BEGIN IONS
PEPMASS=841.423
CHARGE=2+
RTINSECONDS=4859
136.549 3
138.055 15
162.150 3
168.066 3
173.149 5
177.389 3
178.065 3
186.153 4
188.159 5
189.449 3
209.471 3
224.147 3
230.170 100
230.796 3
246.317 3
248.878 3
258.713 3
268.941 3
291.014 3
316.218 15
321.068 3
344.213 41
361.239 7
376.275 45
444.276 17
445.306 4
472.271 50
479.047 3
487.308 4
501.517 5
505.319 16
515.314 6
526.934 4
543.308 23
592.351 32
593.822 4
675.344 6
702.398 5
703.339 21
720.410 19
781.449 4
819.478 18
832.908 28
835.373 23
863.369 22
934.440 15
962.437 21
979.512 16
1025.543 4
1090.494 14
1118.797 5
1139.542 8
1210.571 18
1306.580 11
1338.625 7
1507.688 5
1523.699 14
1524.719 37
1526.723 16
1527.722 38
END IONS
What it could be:
#1 [TMT6plex]-NQAC[Carbamidomethyl]C[Carbamidomethyl]VQSEK[TMT6plex] | secure
Molecular formula: C62[13C]8H118N18[15N]2O23S2 | Bonds covered: 9 of 9 | Protein: GDH/6PGL endoplasmic bifunctional protein (H6PD, O95479) | Position in protein: 375-384 | Protein's organism: Homo sapiens | Precursor neutral mass: 1680.831 Da | Order taken from the database: none
Peak labels: 376.275 -> y1 +K[TMT6plex], 505.319 -> y2 +E, 592.351 -> y3 +S, 720.410 -> y4 +Q, 819.478 -> y5 +V, 979.512 -> y6 +C[Carbamidomethyl], 1139.542 -> y7 +C[Carbamidomethyl], 1210.571 -> y8 +A, 1338.625 -> y9 +Q, 344.213 -> b1 +[TMT6plex]-N, 472.271 -> b2 +Q, 543.308 -> b3 +A, 703.339 -> b4 +C[Carbamidomethyl], 863.369 -> b5 +C[Carbamidomethyl], 962.437 -> b6 +V, 1090.494 -> b7 +Q, 1306.580 -> b9 +SE, 487.308 -> y2-H2O, 702.398 -> y4-H2O, 316.218 -> a1, 444.276 -> a2, 515.314 -> a3, 675.344 -> a4, 835.373 -> a5, 934.440 -> a6, 832.908 -> precursor-NH3 2+, 321.068 -> internal C[Carbamidomethyl]C[Carbamidomethyl], 230.170 -> intact tag

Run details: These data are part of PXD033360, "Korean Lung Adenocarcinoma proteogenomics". The sample was obtained from Homo sapiens. Sample details: material: lung tissue; clinical group: never-smoker lung adenocarcinoma without EGFR or ALK alteration; extract: tryptic peptides, high-pH reversed-phase fraction, global proteome; fraction: 4. The proteins underwent trypsin digestion. The instrument in this experiment was Q Exactive; ions were fragmented by HCD.